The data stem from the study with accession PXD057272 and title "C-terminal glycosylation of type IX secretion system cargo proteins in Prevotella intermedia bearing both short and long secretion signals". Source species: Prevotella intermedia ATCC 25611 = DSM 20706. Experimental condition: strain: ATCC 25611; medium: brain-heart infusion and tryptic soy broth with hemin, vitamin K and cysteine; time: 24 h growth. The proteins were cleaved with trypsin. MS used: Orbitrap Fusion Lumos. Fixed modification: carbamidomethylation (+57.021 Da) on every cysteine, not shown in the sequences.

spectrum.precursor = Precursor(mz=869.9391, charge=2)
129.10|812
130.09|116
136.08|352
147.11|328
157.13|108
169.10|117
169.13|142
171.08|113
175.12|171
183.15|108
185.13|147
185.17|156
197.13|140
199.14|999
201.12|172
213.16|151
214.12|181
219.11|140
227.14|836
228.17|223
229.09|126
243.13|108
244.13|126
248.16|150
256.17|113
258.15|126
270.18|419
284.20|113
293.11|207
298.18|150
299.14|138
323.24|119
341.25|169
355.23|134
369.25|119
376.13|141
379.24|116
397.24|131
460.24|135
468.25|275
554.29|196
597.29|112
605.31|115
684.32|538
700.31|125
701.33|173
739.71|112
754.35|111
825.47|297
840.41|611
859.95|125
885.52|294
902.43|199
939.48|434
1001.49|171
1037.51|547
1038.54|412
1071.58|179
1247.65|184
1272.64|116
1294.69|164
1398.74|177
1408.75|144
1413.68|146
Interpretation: [Delta:H(2)C(2)]-SLVNNM[Oxidation]VVGVSEGYTK
How sure: 85%
Alternatives: another sequence or form [15%]
Modifications: an acetaldehyde adduct on the N-terminus and oxidation on M6
Calculated monoisotopic mass: 1737.8607 Da
Bonds covered: 11 of 15
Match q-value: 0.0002
Protein: Large ribosomal subunit protein uL6 (rplF, A0A2A6EDS4)
Neutral mass: 1737.864 Da
Labelled peaks: 129.10 -> y1-18; 130.09 -> y1-17; 136.08 -> Y immonium; 147.11 -> y1; 199.14 -> a2; 227.14 -> b2; 244.13 -> int. GVS; 248.16 -> y2; 256.17 -> int. VVG; 355.23 -> int. VVGV; 376.13 -> int. NNM[Oxidation]; 468.25 -> y4; 554.29 -> b5; 597.29 -> y5; 684.32 -> y6; 701.33 -> b6; 840.41 -> y8; 939.48 -> y9; 1038.54 -> y10; 1413.68 -> y13